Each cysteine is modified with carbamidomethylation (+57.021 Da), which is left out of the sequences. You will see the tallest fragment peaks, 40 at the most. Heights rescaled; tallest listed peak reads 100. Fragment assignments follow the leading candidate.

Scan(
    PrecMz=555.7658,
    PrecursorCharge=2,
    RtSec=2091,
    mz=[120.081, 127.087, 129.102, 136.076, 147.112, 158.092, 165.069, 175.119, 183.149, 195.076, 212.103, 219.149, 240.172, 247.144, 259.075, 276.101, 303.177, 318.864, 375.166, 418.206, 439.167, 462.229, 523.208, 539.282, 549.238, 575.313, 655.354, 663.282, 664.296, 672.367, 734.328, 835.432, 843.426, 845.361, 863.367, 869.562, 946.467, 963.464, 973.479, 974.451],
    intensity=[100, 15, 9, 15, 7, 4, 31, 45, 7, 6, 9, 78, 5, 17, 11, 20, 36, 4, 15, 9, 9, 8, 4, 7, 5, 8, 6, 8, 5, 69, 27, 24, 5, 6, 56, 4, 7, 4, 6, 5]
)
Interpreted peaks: 175.119 y1 +R; 462.229 y4 +ATD; 575.313 y5 +L; 672.367 y6 +P; 835.432 y7 +Y; 276.101 b2 +M[Oxidation]Q; 439.167 b3 +Y; 158.092 y1-NH3; 946.467 y8-NH3; 212.103 b2-CH4SO; 259.075 b2-NH3; 375.166 b3-CH4SO; 136.076 immonium Y
Matches:
  M[Oxidation]QYPLATDR, high, 99%
Modified residues: oxidation on M1 | Precursor error: -0.4 ppm | Cleavages seen: 5 of 8 | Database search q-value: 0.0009 | Protein: Bis(5'-nucleosyl)-tetraphosphatase, symmetrical (apaH, Q1LJR7) | Taxon: Cupriavidus metallidurans | Specificity: one end was not made by the enzyme | Residues the ladder does not order: M1-Q2, A6-D8

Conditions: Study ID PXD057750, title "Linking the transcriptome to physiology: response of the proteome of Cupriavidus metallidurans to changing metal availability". The origin of the sample is Cupriavidus metallidurans CH34. Experimental condition: medium: Tris-buffered mineral salt medium with sodium gluconate. Protein digestion was performed with trypsin. Acquired on Orbitrap Exploris 480 with HCD.